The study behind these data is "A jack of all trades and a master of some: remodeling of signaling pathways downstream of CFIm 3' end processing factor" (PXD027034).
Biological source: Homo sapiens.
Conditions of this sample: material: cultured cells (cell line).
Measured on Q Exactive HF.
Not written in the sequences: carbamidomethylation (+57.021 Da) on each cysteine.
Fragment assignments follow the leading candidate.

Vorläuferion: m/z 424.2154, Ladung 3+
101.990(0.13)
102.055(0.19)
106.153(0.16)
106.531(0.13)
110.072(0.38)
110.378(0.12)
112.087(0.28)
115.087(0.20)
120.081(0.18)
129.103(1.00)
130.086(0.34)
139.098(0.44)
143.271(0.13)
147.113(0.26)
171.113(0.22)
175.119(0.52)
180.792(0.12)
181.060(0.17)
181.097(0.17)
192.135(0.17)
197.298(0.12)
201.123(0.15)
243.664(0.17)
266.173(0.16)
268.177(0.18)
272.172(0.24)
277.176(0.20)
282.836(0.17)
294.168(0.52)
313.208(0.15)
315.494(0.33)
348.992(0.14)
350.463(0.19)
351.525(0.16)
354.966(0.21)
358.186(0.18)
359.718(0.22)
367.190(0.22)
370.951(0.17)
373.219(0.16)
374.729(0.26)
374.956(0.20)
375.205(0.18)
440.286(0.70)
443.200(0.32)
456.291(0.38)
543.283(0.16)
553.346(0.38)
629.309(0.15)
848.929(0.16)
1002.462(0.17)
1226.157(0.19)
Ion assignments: no assignments
Rank 1: unidentified